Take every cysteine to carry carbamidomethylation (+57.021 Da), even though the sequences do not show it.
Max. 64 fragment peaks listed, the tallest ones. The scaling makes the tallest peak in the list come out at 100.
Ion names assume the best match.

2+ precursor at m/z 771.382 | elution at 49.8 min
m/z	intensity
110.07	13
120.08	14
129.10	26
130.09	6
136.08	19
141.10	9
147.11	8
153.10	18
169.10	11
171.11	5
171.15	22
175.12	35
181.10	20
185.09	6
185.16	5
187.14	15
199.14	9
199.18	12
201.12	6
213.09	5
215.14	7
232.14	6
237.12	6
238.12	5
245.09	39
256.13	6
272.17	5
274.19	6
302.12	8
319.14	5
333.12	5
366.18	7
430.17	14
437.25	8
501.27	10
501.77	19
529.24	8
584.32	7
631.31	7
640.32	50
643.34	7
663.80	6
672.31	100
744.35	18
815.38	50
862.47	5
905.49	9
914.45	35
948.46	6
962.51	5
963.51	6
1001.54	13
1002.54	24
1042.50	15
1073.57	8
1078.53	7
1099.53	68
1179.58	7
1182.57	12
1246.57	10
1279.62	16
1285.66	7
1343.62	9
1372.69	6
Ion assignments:
y1+ +R	175.12
y2+ +V	274.19
y3+ +Y	437.25
y4+ +F	584.32
y5+ +C	744.35
y6+ +A	815.38
y7+ +V	914.45
y8+ +Q	1042.50
y9+ +G	1099.53
y10+ +M(+15.99)	1246.57
y11+ +P	1343.62
y11++	672.31
b2+ +VV	199.14
y10-CH4SO+	1182.57
y11-CH4SO+	1279.62
y11-CH4SO++	640.32
y11-NH3++	663.80
a2+	171.15
int(VA)	171.11
int(PM(+15.99))	245.09
int(PM(+15.99)G)	302.12
int(M(+15.99)GQ)	333.12
int(PM(+15.99)GQ)	430.17
int(PM(+15.99)GQV)	529.24
Imm-F	120.08
Imm-Y	136.08
Possible peptides:
- VVPM(+15.99)GQVACFYVR (99%)
Modifications: oxidation on M4
Matched intensity: 63%
Bonds covered: 11 of 12
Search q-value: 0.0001
Precursor neutral mass: 1540.749 Da

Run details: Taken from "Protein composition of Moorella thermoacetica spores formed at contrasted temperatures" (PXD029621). The biological source of the sample is Moorella thermoacetica ATCC 39073. The sample: strain: ATCC 39073; material: spores; treatment: sporulation at 55 °C; medium: meat liver agar; extract: total spore protein extract. Protease: trypsin. Acquisition details: instrument Exactive Plus, fragmentation HCD.